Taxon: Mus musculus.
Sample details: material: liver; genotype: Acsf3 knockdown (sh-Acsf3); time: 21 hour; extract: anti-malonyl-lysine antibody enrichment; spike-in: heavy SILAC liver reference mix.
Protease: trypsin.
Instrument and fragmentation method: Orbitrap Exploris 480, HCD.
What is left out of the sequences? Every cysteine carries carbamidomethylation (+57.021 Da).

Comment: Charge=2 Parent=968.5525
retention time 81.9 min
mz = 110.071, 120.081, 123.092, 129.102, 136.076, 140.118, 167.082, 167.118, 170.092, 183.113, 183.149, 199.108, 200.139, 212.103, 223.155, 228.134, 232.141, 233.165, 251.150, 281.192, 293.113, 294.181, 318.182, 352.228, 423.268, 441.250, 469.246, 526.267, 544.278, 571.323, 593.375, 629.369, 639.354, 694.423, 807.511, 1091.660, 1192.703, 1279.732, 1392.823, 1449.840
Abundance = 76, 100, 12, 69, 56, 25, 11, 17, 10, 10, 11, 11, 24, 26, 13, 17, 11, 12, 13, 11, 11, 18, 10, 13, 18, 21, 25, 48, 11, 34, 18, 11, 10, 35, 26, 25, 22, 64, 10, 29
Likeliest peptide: EPLFGISTGNIITGLAAGAK(+6)
Confidence in the match: 90%
Modified residues: a heavy SILAC label on K20
Elemental formula: C81[13C]6H144N22O27
Theoretical neutral mass: 1935.0773 Da
Share of listed intensity explained: 53%
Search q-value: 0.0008
Protein match: Carbamoyl-phosphate synthase [ammonia], mitochondrial (Cps1, Q8C196)
Residues: 288-307
Neutral mass: 1935.090 Da
Residues the ladder does not order: E1-F4, G9-I11, G14-L15, G18-K20
Annotation:
* 281.19 = y3
* 352.23 = y4
* 423.27 = y5
* 593.38 = y7
* 694.42 = y8
* 807.51 = y9
* 1091.66 = y12
* 1192.70 = y13
* 1279.73 = y14
* 1392.82 = y15
* 1449.84 = y16
* 544.28 = b5
* 469.25 = b4-H2O
* 526.27 = b5-H2O
* 639.35 = b6-H2O
* 199.11 = a2
* 200.14 = internal-NI-CO
* 228.13 = internal-NI
* 318.18 = internal-LFG
* 120.08 = F immonium